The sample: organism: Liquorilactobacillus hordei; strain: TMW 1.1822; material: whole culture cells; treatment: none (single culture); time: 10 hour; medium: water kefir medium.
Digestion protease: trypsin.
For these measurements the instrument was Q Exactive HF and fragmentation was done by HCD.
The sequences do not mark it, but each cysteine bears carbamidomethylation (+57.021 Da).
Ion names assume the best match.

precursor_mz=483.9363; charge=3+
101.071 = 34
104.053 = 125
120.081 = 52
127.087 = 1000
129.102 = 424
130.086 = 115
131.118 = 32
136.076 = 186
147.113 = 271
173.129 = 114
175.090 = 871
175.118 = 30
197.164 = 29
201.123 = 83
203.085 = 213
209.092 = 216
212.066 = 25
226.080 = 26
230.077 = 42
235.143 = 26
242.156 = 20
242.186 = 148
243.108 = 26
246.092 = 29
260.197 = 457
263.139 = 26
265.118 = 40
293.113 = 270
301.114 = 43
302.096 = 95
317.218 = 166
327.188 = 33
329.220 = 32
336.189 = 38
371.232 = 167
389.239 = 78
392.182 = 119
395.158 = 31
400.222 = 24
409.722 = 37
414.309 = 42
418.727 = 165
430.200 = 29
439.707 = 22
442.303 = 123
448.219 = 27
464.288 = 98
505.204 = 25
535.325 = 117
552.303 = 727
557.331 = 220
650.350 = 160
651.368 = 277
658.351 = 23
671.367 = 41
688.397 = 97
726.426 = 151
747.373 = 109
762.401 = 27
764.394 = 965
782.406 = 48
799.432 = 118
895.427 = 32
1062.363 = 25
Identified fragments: immonium Q at 101.071, y(1)-H2O at 129.102, y(1)-NH3 at 130.086, immonium Y at 136.076, y(1) at 147.113, b(2) at 242.186, y(2) at 260.197, b(6)-H2O^2 at 327.188, b(3) at 329.220, b(6)^2 at 336.189, y(3)-H2O at 371.232, y(3) at 389.239, internal-VYE at 392.182, b(7)^2 at 400.222, a(4) at 414.309, b(4) at 442.303, y(4) at 552.303, b(5) at 557.331, y(5) at 651.368, b(6) at 671.367, y(6)-NH3 at 762.401, b(7)-NH3 at 782.406, b(7) at 799.432
Best candidate: KISIDNQVYEIK, 99%
Modifications: none
Calculated mass: 1448.7875 Da
Precursor error: -0.3 ppm
From protein: PTS glucose transporter subunit IIA (BSQ49_03310, A0A3S6QMW2)
Protein positions: 56-67
Organism: Liquorilactobacillus hordei
Precursor neutral mass: 1448.787 Da
Likely interfering peptide: AMNDAFGIK (2+), giving b(2) at 203.085, y(3) at 317.218, y(4) at 464.288, y(5) at 535.325, y(6) at 650.350, y(7) at 764.394